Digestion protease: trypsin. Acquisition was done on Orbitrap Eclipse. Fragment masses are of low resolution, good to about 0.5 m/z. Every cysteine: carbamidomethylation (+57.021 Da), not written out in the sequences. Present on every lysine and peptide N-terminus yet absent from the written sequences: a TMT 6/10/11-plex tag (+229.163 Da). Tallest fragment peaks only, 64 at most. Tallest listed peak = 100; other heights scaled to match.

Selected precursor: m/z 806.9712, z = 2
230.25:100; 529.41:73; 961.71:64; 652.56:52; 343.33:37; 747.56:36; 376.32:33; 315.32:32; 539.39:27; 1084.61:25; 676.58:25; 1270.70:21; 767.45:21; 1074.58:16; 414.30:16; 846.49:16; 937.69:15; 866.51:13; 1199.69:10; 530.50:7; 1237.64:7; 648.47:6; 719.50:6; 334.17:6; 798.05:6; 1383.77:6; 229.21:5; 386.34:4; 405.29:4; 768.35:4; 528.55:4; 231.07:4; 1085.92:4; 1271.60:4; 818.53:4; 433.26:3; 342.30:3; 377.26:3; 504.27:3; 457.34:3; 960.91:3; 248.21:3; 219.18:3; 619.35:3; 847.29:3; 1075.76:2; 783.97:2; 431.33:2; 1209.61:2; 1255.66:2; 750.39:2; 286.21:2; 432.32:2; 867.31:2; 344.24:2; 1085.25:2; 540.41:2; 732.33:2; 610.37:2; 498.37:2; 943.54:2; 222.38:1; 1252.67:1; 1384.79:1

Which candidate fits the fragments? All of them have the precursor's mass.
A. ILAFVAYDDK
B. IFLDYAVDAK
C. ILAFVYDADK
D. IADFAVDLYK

The peptide is IADFAVDLYK (D). How many b and y ions does each candidate match? 4 for A, 5 for B, 4 for C and 18 for D.

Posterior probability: 99%
Ion assignments: 315.32 = a(1), 343.33 = b(1), 376.32 = y(1), 377.26 = y(1) iso1, 386.34 = a(2), 414.30 = b(2), 529.41 = b(3), 530.50 = b(3) iso1, 539.39 = y(2), 540.41 = y(2) iso1, 648.47 = a(4), 652.56 = y(3), 676.58 = b(4), 719.50 = a(5), 747.56 = b(5), 750.39 = y(4)-NH3, 767.45 = y(4), 768.35 = y(4) iso1, 798.05 = precursor-H2O++, 818.53 = a(6), 846.49 = b(6), 847.29 = b(6) iso1, 866.51 = y(5), 937.69 = y(6), 943.54 = b(7)-H2O, 961.71 = b(7), 1074.58 = b(8), 1075.76 = b(8) iso1, 1084.61 = y(7), 1199.69 = y(8), 1237.64 = b(9), 1252.67 = y(9)-H2O, 1270.70 = y(9), 1271.60 = y(9) iso1